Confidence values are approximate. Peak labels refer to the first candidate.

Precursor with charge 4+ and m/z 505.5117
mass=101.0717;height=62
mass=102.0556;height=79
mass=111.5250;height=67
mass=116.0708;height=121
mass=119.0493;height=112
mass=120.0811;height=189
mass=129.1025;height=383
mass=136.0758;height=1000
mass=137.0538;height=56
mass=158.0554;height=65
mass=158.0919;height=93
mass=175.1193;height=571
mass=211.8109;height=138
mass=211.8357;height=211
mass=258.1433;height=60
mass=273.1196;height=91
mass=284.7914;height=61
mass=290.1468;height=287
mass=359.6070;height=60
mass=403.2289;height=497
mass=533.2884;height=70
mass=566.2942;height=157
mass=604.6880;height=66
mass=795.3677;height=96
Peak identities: y1 +R (175.1193), y2 +D (290.1468), y3 +L (403.2289), y4 +Y (566.2942), y6 +ND (795.3677), y1-NH3 (158.0919), y2-NH3 (273.1196), Q immonium (101.0717), E immonium (102.0556), Y immonium (136.0758)
Potential peptides:
1. IRDAEREQILNDYLDR, probable
Formula: C85H139N27O30 | Theoretical neutral mass: 2018.0181 Da | Matched intensity: 64% | Cleavages seen: 5 of 15 | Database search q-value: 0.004 | Protein: Transcription termination/antitermination protein NusA (nusA, Q0K9B8) | Neutral mass: 2018.018 Da | Residues the ladder does not order: I1-L10, N11-D12

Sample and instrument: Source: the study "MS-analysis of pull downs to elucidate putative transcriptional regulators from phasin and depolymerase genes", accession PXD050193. The sample was taken from Cupriavidus necator H16. Sample conditions: strain: Re2058/pCB113 (derived from H16); material: promoter pull-down eluate from crude protein extract; medium: mineral salts medium with canola oil and urea; treatment: promoter DNA pull-down. Cleaved with trypsin. Mass spectrometer used: Q Exactive HF. Charge deconvolution was applied to those fragments whose charge was readable.